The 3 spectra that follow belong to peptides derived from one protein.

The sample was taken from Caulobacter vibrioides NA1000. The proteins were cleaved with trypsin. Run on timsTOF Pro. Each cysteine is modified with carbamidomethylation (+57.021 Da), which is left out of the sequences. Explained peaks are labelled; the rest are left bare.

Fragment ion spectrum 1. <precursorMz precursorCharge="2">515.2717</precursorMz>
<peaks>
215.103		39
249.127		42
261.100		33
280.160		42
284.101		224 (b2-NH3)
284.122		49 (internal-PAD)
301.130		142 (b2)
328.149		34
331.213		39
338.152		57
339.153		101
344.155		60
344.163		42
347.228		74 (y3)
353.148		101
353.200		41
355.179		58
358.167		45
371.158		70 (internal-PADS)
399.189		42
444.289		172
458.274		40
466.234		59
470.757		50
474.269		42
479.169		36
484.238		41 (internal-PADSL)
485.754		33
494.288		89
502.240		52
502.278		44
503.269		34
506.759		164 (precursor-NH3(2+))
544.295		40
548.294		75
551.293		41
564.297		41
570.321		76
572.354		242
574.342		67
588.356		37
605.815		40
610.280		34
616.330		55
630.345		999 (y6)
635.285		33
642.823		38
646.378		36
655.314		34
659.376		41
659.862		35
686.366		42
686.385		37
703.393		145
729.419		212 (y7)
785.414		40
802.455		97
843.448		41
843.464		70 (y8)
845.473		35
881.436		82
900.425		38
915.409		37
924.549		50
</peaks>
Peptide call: WNVPADSLK [95%]

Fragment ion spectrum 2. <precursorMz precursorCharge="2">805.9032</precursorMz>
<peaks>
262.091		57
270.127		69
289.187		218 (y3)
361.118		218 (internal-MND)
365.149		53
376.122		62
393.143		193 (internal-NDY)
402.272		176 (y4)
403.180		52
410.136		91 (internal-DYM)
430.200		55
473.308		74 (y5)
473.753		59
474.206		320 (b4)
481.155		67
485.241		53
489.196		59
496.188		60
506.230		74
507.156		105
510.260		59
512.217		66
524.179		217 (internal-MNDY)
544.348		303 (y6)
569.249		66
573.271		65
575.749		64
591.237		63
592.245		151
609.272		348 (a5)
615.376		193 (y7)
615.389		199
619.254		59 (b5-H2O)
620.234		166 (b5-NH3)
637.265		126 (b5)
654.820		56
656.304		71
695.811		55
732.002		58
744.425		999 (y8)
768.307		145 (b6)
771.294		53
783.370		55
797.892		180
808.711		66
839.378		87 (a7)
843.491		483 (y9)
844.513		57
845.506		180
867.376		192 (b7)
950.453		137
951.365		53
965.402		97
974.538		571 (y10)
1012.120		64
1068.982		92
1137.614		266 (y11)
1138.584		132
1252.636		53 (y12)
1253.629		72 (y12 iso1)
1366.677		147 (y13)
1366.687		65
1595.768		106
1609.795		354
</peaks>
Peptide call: LMNDYMVEAAAIAAK [99%]

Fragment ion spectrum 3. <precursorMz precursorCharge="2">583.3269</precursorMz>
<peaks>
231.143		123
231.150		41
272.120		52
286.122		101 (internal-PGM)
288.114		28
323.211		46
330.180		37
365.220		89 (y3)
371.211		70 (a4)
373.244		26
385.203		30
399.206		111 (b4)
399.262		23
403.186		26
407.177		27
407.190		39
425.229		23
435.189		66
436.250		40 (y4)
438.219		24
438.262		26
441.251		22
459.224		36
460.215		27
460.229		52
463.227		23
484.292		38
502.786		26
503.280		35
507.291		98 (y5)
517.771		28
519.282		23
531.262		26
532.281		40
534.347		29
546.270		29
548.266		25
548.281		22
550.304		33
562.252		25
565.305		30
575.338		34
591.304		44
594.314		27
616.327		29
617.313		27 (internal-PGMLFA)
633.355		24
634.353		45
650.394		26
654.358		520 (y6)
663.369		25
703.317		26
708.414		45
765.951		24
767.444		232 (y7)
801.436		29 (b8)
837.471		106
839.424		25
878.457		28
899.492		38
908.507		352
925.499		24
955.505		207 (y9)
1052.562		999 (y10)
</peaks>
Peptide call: LPGMLFAAFAK [99%]

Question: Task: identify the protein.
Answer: Membrane-bound aldehyde dehydrogenase, large subunit (CCNA_02352, A0A0H3CA84).

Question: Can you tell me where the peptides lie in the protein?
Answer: WNVPADSLK (136-144), LPGMLFAAFAK (215-225), LMNDYMVEAAAIAAK (403-417).

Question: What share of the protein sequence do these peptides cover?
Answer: The peptides include 35 of the 724 residues of the protein (5%).